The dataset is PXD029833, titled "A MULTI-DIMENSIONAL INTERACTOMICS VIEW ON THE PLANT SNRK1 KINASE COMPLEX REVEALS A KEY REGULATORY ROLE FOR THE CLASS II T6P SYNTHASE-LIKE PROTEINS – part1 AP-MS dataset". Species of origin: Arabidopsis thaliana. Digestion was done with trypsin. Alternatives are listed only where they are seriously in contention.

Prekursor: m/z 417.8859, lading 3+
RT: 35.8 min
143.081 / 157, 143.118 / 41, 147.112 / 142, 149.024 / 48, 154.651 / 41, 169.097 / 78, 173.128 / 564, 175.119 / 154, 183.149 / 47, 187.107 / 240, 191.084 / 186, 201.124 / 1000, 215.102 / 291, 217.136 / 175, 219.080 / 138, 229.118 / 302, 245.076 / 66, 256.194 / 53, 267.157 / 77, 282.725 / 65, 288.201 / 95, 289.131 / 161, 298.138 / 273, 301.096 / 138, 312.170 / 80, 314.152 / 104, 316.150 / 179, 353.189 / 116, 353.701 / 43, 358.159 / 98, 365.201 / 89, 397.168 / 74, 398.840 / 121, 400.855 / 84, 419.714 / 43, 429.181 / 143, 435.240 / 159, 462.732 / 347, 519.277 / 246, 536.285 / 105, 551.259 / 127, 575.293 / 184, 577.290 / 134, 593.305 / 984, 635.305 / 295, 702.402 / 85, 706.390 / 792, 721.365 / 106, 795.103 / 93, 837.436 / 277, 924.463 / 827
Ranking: {"VDLSMLGTC[+57.0215]KK": "almost certain, 99%"}
Chemical formula: C52H94N14O17S2; Theoretical neutral mass: 1250.6363 Da; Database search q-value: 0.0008; Observed mass: 1250.636 Da
Identified fragments:
int(LS): 201.12
y5: 593.31
y8: 924.46
y6: 706.39
int(LS-CO): 173.13
y8 2+: 462.73
int(DL): 229.12
b2: 215.10
y7: 837.44
int(DLS-H2O): 298.14
y9 2+: 519.28
a2: 187.11
int(SM-CO): 191.08
y5-H2O: 575.29
int(DLS): 316.15
int(C[+57.0215]K): 289.13
y3: 435.24
y1: 147.11
int(SM): 219.08
y4: 536.29
y6 2+: 353.70